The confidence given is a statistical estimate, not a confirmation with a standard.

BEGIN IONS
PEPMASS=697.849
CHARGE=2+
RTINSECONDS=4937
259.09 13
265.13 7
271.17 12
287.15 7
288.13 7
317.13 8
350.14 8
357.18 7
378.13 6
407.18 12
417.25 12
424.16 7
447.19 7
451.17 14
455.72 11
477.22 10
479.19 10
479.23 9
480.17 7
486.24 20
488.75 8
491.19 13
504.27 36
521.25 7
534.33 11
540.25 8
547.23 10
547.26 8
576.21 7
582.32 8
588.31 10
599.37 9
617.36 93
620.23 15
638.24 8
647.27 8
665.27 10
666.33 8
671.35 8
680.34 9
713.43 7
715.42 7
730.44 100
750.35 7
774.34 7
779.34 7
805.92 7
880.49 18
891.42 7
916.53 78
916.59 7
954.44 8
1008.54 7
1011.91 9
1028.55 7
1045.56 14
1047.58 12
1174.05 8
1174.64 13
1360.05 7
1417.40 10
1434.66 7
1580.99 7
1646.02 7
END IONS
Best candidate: GYEEWILSEIR
Estimated confidence: 90%
Alternative assignments: GYEEWLLSEIR - 10%
Molecular formula: C64H95N15O20 | Share of listed intensity explained: 45% | Neutral mass: 1393.683 Da | Stretches of unproven order: G1-E3, E9-R11
Fragment annotation for the leading candidate:
  259.09 internal EE
  271.17 y2-NH3
  350.14 b3
  417.25 y3
  504.27 y4
  617.36 y5
  713.43 y6-NH3
  730.44 y6
  891.42 b7
  916.53 y7
  1028.55 y8-NH3
  1045.56 y8

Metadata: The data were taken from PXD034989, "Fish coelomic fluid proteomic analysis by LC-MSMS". Digestion of the proteins employed trypsin. Acquired on timsTOF Pro.